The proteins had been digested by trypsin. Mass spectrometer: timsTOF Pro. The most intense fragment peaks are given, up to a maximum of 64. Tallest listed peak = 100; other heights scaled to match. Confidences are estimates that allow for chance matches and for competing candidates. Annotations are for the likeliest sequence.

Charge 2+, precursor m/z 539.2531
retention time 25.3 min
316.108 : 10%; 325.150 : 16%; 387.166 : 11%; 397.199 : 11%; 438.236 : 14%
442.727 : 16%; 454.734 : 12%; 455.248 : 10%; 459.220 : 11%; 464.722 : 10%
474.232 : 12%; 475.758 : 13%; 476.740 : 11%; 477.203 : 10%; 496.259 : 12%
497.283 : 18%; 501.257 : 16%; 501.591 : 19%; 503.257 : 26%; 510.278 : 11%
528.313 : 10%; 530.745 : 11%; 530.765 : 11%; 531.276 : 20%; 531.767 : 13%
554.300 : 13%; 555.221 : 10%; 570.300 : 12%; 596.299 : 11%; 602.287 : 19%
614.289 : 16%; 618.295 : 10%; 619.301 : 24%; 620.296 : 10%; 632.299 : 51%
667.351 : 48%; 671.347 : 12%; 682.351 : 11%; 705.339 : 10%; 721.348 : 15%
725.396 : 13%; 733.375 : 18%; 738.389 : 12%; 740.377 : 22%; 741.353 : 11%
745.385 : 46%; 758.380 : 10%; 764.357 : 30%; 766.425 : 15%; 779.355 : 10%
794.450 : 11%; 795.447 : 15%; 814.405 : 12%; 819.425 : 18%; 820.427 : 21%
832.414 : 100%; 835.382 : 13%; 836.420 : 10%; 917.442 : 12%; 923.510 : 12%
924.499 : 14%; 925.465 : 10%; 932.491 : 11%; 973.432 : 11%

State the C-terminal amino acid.
That is arginine (R).

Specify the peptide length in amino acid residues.
The peptide is 9 residues long.

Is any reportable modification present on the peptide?
No, none to report.

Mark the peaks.
503.257	y4
632.299	y5 +E
745.385	y6 +I
832.414	y7 +S
614.289	y5-H2O
814.405	y7-H2O
530.745	prec-NH3^2+

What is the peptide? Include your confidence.
NMSIEEQAR
Match confidence: very strong